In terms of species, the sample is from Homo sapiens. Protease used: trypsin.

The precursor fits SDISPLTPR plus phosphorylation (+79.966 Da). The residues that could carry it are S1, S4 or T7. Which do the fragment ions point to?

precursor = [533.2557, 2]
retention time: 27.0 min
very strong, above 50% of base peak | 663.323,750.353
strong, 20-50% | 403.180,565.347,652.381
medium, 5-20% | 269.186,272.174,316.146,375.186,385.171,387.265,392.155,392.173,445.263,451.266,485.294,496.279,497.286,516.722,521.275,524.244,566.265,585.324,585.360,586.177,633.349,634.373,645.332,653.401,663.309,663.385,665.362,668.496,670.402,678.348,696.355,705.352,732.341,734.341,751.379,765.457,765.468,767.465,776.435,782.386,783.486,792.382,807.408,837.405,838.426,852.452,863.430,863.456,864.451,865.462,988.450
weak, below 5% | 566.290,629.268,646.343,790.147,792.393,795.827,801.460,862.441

Modified at T7: SDISPLT(+79.97)PR. Placement on T7 fits b4 at 403.180, y4 at 566.265 and y5 at 663.323; placement on S4 does not. The modification must be on T7, not on S1, to fit b4 at 403.180, y5 at 663.323 and y6 at 750.353.

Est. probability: 99%
Ion assignments: 663.323 y5 | 750.353 y6 | 652.381 y6-H3PO4 | 403.180 b4 | 565.347 y5-H3PO4 | 316.146 b3 | 765.457 y7-H3PO4 | 524.244 parent-H2O^2 | 272.174 y2 | 375.186 a4 | 385.171 b4-H2O | 392.155 internal PLT(+79.97) | 863.430 y7 | 566.265 y4 | 696.355 b7-H3PO4 | 732.341 y6-H2O